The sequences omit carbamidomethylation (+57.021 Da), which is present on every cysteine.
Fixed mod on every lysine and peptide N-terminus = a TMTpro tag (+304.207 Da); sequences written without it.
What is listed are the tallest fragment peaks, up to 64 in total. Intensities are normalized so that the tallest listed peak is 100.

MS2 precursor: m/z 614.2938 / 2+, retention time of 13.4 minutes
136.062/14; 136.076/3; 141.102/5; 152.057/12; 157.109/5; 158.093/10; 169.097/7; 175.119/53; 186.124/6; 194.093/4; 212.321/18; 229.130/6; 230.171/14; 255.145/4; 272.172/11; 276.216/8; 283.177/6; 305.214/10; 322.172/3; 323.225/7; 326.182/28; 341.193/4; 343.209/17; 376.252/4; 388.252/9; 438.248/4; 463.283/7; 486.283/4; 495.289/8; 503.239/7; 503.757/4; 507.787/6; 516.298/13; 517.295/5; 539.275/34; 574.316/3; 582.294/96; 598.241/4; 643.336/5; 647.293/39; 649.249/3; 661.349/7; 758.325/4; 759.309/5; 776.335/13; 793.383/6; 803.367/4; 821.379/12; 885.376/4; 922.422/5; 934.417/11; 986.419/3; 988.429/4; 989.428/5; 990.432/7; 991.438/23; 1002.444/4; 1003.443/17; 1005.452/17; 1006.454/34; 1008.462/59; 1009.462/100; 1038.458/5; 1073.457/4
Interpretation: M[Oxidation]EGSCPAR (near certain)
Mods: oxidation on M1 | Elemental formula: C42[13C]7H83N13[15N]2O17S2 | Theoretical neutral mass: 1226.5708 Da | Precursor mass error: +1.8 ppm | Backbone bonds with an ion: 5 of 7 | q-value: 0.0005 | Species: Mus musculus | Order taken from the database: G3-S4, P6-A7
Fragment annotation: 157.109: y1-H2O+; 158.093: y1-NH3+; 175.119: y1+; 229.130: y2-NH3+; 305.214: intact tag; 326.182: y3-NH3+; 343.209: y3+; 503.239: y4+; 517.295: b2-CH4SO+; 574.316: b3-CH4SO+; 582.294: prec-CH4SO++; 647.293: y6+; 661.349: b4-CH4SO+; 758.325: y7-H2O+; 759.309: y7-NH3+; 776.335: y7+; 821.379: b5-CH4SO+; 885.376: b5+

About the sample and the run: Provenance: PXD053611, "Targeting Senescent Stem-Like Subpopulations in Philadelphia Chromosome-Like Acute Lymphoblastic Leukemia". The sample is from Mus musculus. Conditions of this sample: run type: fraction series; material: leukemia cells from xenograft; health: CRLF2-rearranged Ph-like B-cell acute lymphoblastic leukemia; treatment: ruxolitinib in vivo; extract: TiO2 phosphopeptide enrichment; mixed channels: ruxolitinib 0, 3, 7, 28, 56 days in two xenograft models; fraction: 15. The digest was prepared with trypsin. Mass spectrometer: Q Exactive HF. Fragmentation method: HCD.